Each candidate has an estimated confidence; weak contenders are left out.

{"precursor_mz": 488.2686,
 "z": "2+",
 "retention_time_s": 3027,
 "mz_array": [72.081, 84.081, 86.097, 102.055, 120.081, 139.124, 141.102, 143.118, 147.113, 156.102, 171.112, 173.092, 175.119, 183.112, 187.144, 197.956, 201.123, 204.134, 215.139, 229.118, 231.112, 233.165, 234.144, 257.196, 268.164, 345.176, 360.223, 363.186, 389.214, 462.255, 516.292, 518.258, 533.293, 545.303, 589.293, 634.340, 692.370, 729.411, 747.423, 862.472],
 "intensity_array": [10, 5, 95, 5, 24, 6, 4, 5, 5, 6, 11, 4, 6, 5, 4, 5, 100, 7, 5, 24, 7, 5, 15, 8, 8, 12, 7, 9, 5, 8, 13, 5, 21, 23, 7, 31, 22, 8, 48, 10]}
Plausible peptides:
1) DILTAVESK [high, 99%]
Calculated monoisotopic mass: 974.5284 Da
Precursor error: -5.9 ppm
Cleavages seen: 7 of 8
Source protein: Glycos_transf_1 domain-containing protein (A0A5K4F0U1)
Residues whose order the peaks leave open: D1-I2
Matched peaks: 72.081 imm V; 84.081 imm K-NH3; 86.097 imm L/I; 102.055 imm E; 143.118 internal AV-CO; 147.113 y1; 171.112 internal AV; 173.092 internal TA; 187.144 internal LT-CO; 201.123 a2; 215.139 internal LT; 229.118 b2; 234.144 y2; 345.176 y3-H2O; 363.186 y3; 462.255 y4; 533.293 y5; 634.340 y6; 729.411 y7-H2O; 747.423 y7

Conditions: Sample source (organism): Schistosoma mansoni. Experimental condition: material: esophageal fragment of adult worm; time: adult, 45 days after mouse infection. Proteins were cut into peptides with trypsin. The mass spectrometer used for acquisition was Q Exactive HF.